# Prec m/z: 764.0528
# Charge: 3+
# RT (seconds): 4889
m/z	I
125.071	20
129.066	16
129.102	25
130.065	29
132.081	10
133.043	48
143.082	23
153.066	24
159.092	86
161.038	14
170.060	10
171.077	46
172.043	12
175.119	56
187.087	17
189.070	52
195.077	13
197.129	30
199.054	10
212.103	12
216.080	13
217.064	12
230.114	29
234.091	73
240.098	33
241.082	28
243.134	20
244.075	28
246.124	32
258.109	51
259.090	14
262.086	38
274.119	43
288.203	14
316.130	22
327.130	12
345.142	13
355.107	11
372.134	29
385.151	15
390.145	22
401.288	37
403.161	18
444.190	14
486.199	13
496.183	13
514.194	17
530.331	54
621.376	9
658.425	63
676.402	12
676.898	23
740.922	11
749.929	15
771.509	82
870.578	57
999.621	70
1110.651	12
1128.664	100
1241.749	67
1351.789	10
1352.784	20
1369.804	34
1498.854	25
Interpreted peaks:
133.04: a1
159.09: W immonium
175.12: y1
212.10: internal-TQ-H2O
230.11: internal-TQ
234.09: a2
240.10: internal-QE-H2O
241.08: internal-EE-H2O
243.13: internal-LE
244.08: b2-H2O
246.12: internal-SW-CO
258.11: internal-QE
259.09: internal-EE
262.09: b2
274.12: internal-SW
288.20: y2
316.13: internal-WE
327.13: internal-QES-H2O
345.14: internal-QES
372.13: b3-H2O
385.15: internal-ESW-H2O
390.15: b3
401.29: y3
403.16: internal-ESW
444.19: internal-WEQ
530.33: y4
621.38: y10++
658.43: y5
676.40: y11-H2O++
676.90: y11-NH3++
740.92: y12-H2O++
749.93: y12++
771.51: y6
870.58: y7
999.62: y8
1110.65: y9-H2O
1128.66: y9
1241.75: y10
1351.79: y11-H2O
1352.78: y11-NH3
1369.80: y11
1498.85: y12
Possible peptides:
1) C[Carbamidomethyl]TQESWEQLEEVLKELIR (prob. 0.99)
Modified residues: carbamidomethylation on C1 | Formula: C99H160N26O34S | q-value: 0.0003 | Order not shown by the fragments: C1-T2, E4-W6

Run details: Enzyme: trypsin. Peptides were fragmented with HCD and the spectra were recorded on Q Exactive.